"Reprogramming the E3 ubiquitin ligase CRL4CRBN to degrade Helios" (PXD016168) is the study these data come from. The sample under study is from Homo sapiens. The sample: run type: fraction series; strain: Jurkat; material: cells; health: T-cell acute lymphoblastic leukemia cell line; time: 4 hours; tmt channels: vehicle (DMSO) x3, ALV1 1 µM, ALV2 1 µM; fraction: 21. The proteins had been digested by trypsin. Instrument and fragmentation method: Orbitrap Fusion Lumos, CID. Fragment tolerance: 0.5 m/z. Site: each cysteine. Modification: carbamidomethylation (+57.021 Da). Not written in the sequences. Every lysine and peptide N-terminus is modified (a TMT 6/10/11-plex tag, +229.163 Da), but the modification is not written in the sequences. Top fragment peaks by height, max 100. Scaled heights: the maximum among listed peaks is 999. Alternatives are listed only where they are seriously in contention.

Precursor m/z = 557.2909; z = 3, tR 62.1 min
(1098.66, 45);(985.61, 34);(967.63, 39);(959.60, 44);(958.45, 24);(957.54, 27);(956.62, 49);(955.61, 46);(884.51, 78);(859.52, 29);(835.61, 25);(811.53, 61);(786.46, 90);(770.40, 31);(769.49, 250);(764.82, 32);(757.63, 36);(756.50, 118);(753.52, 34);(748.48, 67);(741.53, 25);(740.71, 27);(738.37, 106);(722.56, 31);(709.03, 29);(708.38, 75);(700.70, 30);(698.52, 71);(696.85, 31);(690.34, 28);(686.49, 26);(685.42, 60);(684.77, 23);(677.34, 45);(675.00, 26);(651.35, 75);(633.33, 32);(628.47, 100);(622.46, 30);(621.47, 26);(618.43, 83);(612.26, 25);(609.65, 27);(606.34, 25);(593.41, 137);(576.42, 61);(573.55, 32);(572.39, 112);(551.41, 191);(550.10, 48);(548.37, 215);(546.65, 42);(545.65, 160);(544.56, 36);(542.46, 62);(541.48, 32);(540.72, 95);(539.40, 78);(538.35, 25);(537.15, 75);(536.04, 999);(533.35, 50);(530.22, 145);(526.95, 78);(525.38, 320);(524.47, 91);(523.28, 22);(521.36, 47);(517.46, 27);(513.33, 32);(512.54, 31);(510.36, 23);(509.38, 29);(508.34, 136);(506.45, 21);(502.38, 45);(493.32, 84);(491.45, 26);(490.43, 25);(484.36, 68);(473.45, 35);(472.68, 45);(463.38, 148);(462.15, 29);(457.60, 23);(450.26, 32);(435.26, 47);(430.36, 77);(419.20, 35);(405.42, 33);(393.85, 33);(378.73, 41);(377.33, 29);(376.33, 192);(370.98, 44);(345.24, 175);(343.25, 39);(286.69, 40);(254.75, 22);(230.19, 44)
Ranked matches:
1. EAYYQTLHLM[Oxidation]R	confident, 99%
Mods: oxidation on M10; Chemical formula: C72[13C]4H117N18[15N]O21S; Theoretical neutral mass: 1668.8497 Da; Intensity explained: 25%; Bonds covered: 7 of 10; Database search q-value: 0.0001; Protein: Serine/threonine-protein kinase RIO3 (RIOK3, O14730); Observed mass: 1668.851 Da; Residues the ladder does not order: E1-A2, L9-R11
Assignments:
769.49	y6-17
551.41	parent-18^3+
593.41	b3
756.50	b4
572.39	y4
738.37	b4-18
786.46	y6
493.32	b6^2+
618.43	b8^2+
539.40	y8^2+
884.51	b5
430.36	b2
685.42	y5
435.26	y3
1098.66	b7
343.25	y5^2+
757.63	b4 M+1
985.61	b6
393.85	y6^2+
573.55	y4 M+1
770.40	y6-17 M+1
686.49	y5 M+1